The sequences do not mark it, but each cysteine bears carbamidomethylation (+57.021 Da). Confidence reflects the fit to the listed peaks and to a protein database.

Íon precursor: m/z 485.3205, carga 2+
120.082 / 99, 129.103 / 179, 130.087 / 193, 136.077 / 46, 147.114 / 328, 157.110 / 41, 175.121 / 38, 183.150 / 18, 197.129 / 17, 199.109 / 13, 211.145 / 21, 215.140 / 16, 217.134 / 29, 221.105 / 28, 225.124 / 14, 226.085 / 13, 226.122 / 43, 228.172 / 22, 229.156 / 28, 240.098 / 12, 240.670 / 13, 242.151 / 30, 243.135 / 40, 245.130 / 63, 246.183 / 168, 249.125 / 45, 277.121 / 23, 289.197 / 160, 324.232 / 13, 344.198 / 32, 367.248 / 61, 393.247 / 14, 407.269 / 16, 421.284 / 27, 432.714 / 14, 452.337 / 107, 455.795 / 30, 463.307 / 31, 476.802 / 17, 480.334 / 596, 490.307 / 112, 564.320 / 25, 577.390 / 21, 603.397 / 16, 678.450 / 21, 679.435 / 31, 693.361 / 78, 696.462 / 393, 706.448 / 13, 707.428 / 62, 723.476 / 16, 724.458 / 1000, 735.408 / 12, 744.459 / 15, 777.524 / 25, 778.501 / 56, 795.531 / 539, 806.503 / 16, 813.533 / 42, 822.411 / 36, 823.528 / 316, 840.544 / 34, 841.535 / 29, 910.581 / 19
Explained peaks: 147.11 -> y1 +K; 246.18 -> y2 +V; 490.31 -> y4 +PF; 603.40 -> y5 +I; 813.53 -> y7 +PI; 407.27 -> y7++; 367.25 -> b3 +RPI; 480.33 -> b4 +I; 240.67 -> b4++; 577.39 -> b5 +P; 289.20 -> b5++; 724.46 -> b6 +F; 823.53 -> b7 +V; 129.10 -> y1-H2O; 130.09 -> y1-NH3; 228.17 -> y2-H2O; 229.16 -> y2-NH3; 463.31 -> b4-NH3; 706.45 -> b6-H2O; 707.43 -> b6-NH3; 806.50 -> b7-NH3; 452.34 -> a4; 696.46 -> a6; 795.53 -> a7; 476.80 -> p-NH3++; 183.15 -> internal PI-CO; 211.15 -> internal PI; 217.13 -> internal PF-CO; 245.13 -> internal PF; 324.23 -> internal PII; 344.20 -> internal PFV; 421.28 -> internal PIIP; 120.08 -> immonium F
Top candidate: RPIIPFVK (99%)
Chemical formula: C48H80N12O9
Mass error: +9.6 ppm
Explained intensity: 84%
Cleavages seen: 6 of 7
Order taken from the database: P2-I3

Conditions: The protein sample was treated with trypsin for digestion. MS instrument: Orbitrap Fusion Lumos | fragmentation: HCD.